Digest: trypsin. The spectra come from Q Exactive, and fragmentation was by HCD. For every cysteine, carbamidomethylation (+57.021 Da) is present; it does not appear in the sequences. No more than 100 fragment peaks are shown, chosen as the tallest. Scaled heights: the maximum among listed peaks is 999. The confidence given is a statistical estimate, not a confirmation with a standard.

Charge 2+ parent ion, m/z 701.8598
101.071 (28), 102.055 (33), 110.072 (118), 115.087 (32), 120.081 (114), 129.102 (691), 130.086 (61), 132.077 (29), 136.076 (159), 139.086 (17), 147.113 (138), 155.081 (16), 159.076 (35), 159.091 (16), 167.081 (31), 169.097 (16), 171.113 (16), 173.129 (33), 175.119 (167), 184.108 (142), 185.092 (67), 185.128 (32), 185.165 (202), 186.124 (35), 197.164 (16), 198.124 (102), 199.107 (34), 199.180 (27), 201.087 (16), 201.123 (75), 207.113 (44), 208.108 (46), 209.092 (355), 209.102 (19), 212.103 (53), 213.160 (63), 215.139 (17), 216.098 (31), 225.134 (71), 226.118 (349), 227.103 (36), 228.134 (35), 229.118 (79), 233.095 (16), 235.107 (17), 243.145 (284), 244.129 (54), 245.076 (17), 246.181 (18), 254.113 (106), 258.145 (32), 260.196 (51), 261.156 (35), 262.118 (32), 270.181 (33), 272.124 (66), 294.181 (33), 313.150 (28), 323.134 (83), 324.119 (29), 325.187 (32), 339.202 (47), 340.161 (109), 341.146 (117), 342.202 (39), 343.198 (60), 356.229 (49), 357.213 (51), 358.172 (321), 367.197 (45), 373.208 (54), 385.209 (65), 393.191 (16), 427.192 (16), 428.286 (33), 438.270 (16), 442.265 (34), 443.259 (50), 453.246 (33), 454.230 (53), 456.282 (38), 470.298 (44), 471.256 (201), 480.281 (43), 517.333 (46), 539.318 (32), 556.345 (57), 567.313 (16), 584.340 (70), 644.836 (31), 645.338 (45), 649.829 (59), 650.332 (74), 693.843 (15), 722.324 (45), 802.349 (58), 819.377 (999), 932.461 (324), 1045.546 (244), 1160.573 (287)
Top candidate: NKDILPNTNMSR
P(correct): 0.99
Formula: C57H99N19O20S
Precursor mass error: +1.1 ppm
Matched intensity: 54%
Backbone bonds with an ion: 8 of 11
Observed mass: 1401.705 Da
Marked peaks: y7+ 819.377; b2-NH3+ 226.118; y8+ 932.461; b3+ 358.172; y10+ 1160.573; b2+ 243.145; y9+ 1045.546; b4+ 471.256; y1+ 175.119; PN-CO internal 184.108; b3-NH3+ 341.146; b3-H2O+ 340.161; DI internal 229.118; DI-CO internal 201.123; b2-H2O+ 225.134; b5+ 584.340; y7-NH3+ 802.349; a5+ 556.345; KD internal 244.129; PN internal 212.103; b4-NH3+ 454.230; KDI internal 357.213; a4+ 443.259; y6+ 722.324; y11++ isotope 645.338; KDIL internal 470.298; DIL internal 342.202; b4-H2O+ 453.246; LPN internal 325.187; NT internal 216.098; y11++ 644.836; PNT internal 313.150; PNTN internal 427.192; ILPN internal 438.270; b5-NH3+ 567.313; y3+ 393.191